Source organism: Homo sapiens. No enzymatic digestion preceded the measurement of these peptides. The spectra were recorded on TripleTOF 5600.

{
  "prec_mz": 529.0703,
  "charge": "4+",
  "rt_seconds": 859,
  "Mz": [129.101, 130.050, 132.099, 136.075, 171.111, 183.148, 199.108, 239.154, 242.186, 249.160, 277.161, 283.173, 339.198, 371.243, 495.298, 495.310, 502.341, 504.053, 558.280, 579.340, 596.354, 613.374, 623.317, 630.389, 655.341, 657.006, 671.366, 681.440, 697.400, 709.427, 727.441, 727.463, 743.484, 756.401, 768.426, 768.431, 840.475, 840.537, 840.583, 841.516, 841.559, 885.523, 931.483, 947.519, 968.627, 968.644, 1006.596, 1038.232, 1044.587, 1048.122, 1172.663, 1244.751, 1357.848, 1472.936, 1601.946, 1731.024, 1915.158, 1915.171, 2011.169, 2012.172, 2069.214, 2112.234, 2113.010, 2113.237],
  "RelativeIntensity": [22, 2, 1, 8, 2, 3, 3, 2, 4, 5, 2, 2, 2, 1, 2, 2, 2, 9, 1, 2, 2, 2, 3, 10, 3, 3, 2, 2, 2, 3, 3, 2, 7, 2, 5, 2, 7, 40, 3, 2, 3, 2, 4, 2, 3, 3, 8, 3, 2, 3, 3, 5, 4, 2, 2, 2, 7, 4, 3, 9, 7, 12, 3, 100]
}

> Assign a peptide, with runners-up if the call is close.
1. TPGKKEDLYLKPIQRTIL, 99%

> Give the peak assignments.
132.099  y1
502.341  y4
630.389  y5
743.484  y6
840.537  y7
968.627  y8
1244.751  y10
1357.848  y11
1472.936  y12
1601.946  y13
1915.158  y16
2012.172  y17
1006.596  y17²⁺
199.108  b2
756.401  b7
495.298  b13³⁺
613.374  y5-NH3
171.111  a2
2113.237  p
283.173  int(PGK)
371.243  int(RTI)
495.310  int(PIQR)
596.354  int(PIQRT)
655.341  int(PGKKED)
136.075  immonium Y

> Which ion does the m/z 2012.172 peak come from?
The peak at m/z 2012.172 belongs to y17, i.e. the last 17 residues (PGKKEDLYLKPIQRTIL), charge 1+.

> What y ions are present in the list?
y1, y4, y5, y6, y7, y8, y10, y11, y12, y13, y16 and y17.

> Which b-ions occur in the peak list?
b2, b7 and b13.